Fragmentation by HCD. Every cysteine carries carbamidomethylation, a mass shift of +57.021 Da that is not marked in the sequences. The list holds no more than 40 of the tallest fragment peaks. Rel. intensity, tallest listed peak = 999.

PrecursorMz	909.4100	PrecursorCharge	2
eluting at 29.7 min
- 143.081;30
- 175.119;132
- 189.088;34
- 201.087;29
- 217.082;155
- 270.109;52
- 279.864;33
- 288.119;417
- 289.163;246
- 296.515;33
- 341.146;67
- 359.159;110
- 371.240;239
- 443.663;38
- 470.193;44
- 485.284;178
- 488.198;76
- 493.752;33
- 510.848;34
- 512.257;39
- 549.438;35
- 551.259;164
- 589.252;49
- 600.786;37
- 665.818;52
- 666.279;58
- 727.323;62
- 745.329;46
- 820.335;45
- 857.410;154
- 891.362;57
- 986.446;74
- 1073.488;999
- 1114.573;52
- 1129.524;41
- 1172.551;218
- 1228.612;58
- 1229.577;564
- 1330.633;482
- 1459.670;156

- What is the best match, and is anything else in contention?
  SEAAETGVSENEENPVR (99%)

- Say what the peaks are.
  1073.488 -> y9; 1229.577 -> y11; 1330.633 -> y12; 288.119 -> b3; 371.240 -> y3; 1172.551 -> y10; 485.284 -> y4; 1459.670 -> y13; 217.082 -> b2; 857.410 -> y7; 175.119 -> y1; 359.159 -> b4; 488.198 -> b5; 986.446 -> y8; 341.146 -> b4-H2O; 727.323 -> b8-H2O; 270.109 -> b3-H2O; 665.818 -> y12++; 589.252 -> b6; 745.329 -> b8; 470.193 -> b5-H2O; 189.088 -> a2; 143.081 -> int AA; 201.087 -> int EA

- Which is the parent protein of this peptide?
  Sister chromatid cohesion protein PDS5 homolog A (PDS5A, Q29RF7), residues 1187 to 1203.

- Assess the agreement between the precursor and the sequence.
  theoretical_mz=909.4110; error=-1.1 ppm.

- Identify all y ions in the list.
  y1, y3, y4, y7, y8, y9, y10, y11, y12 and y13.